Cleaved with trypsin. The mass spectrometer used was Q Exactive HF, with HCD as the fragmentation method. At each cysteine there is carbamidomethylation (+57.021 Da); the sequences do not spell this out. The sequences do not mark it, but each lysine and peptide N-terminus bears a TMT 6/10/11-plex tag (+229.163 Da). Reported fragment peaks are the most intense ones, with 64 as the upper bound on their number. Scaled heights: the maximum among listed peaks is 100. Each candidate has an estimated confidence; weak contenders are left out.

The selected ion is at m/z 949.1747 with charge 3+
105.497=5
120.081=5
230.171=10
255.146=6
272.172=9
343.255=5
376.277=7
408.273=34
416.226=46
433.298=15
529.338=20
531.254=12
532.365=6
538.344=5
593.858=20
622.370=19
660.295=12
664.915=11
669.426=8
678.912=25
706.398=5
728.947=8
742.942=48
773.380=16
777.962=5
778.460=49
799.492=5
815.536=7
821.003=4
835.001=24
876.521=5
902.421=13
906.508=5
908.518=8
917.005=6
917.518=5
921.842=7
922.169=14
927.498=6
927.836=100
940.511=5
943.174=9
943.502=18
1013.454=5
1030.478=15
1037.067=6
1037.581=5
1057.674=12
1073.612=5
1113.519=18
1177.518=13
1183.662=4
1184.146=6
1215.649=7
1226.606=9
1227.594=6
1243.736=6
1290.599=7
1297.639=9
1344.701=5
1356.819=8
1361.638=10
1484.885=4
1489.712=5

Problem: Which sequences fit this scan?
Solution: LKDLEEGIQALM[Oxidation]QELEDGSPR, 99%

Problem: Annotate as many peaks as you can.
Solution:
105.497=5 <unassigned>
120.081=5 <unassigned>
230.171=10 <intact tag>
255.146=6 <y2-NH3>
272.172=9 <y2>
343.255=5 <b1>
376.277=7 <unassigned>
408.273=34 <b3^2>
416.226=46 <y4>
433.298=15 <unassigned>
529.338=20 <b5^2>
531.254=12 <y5>
532.365=6 <unassigned>
538.344=5 <unassigned>
593.858=20 <b6^2>
622.370=19 <b7^2>
660.295=12 <y6>
664.915=11 <unassigned>
669.426=8 <unassigned>
678.912=25 <b8^2>
706.398=5 <unassigned>
728.947=8 <unassigned>
742.942=48 <b9^2>
773.380=16 <y7>
777.962=5 <unassigned>
778.460=49 <b10^2>
799.492=5 <unassigned>
815.536=7 <b3>
821.003=4 <unassigned>
835.001=24 <b11^2>
876.521=5 <unassigned>
902.421=13 <y8>
906.508=5 <unassigned>
908.518=8 <b12^2>
917.005=6 <unassigned>
917.518=5 <unassigned>
921.842=7 <unassigned>
922.169=14 <unassigned>
927.498=6 <unassigned>
927.836=100 <precursor-CH4SO^3>
940.511=5 <unassigned>
943.174=9 <precursor-H2O^3>
943.502=18 <precursor-NH3^3>
1013.454=5 <y9-NH3>
1030.478=15 <y9>
1037.067=6 <b14^2>
1037.581=5 <unassigned>
1057.674=12 <b5>
1073.612=5 <unassigned>
1113.519=18 <y10-CH4SO>
1177.518=13 <y10>
1183.662=4 <unassigned>
1184.146=6 <unassigned>
1215.649=7 <b17^2>
1226.606=9 <y11-CH4SO>
1227.594=6 <unassigned>
1243.736=6 <b7>
1290.599=7 <y11>
1297.639=9 <y12-CH4SO>
1344.701=5 <unassigned>
1356.819=8 <b8>
1361.638=10 <y12>
1484.885=4 <b9>
1489.712=5 <unassigned>

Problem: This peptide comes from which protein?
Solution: Somatotropin (Gh1, P01244), residues 138 to 158.

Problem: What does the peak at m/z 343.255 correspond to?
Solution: The m/z 343.255 peak is b1, meaning the first residue (L), charge 1+.

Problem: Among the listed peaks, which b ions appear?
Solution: b1, b3, b5, b6, b7, b8, b9, b10, b11, b12, b14 and b17.

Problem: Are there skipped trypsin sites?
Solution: 1 found, after K2.